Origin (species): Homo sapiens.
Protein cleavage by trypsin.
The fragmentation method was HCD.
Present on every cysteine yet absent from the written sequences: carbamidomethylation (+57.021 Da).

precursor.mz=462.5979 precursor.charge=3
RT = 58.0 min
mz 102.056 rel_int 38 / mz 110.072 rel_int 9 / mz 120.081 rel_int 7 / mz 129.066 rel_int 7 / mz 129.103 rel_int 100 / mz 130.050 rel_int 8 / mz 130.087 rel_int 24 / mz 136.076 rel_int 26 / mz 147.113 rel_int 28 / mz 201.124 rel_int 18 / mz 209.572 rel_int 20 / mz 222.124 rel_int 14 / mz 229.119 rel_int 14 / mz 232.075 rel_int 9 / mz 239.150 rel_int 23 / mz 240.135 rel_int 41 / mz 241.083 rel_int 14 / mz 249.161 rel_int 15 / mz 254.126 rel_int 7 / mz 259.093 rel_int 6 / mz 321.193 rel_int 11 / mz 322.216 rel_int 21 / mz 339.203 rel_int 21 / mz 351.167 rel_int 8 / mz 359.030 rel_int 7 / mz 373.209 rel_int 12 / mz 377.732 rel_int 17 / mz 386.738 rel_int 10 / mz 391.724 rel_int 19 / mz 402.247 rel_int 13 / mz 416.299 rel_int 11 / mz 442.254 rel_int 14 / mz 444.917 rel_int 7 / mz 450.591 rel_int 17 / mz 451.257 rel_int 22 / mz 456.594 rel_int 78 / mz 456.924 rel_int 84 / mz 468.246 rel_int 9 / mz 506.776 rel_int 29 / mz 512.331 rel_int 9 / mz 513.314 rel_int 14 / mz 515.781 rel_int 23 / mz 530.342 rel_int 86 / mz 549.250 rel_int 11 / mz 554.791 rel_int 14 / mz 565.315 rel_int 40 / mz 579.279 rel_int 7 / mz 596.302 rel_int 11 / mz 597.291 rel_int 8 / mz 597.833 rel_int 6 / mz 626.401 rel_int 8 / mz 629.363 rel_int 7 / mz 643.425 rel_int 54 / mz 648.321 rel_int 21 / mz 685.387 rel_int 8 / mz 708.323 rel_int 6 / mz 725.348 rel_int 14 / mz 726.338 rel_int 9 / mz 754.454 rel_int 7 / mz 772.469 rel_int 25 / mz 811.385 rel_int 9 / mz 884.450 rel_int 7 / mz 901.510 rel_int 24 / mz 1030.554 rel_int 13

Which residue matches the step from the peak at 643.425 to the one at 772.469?
Gap of 129.044 observed, consistent with residue mass 129.043 for glutamate (E).

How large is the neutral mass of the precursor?
(m/z − 1.00728) × 3 = 1384.772 Da.

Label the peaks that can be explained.
  102.056 imm E
  129.103 y1-H2O
  130.087 y1-NH3
  147.113 y1
  201.124 internal-VE-CO
  229.119 internal-VE
  239.150 b2-H2O
  240.135 b2-NH3
  241.083 internal-EE-H2O
  259.093 internal-EE
  322.216 y5^2
  339.203 b3-NH3
  377.732 y6-H2O^2
  386.738 y6^2
  416.299 y3
  442.254 y7-H2O^2
  451.257 y7^2
  456.594 precursor-H2O^3
  456.924 precursor-NH3^3
  468.246 b4-NH3
  506.776 y8-H2O^2
  512.331 y4-H2O
  513.314 y4-NH3
  515.781 y8^2
  530.342 y4
  554.791 b9-H2O^2
  565.315 y9^2
  596.302 b5-H2O
  597.291 b5-NH3
  626.401 y5-NH3
  629.363 y10^2
  643.425 y5
  725.348 b6-H2O
  726.338 b6-NH3
  754.454 y6-H2O
  772.469 y6
  901.510 y7
  1030.554 y8

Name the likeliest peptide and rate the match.
- QKVEEELNRLK: 0.99

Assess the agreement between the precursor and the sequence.
Calculation gives m/z 462.5964, hence an error of +3.2 ppm.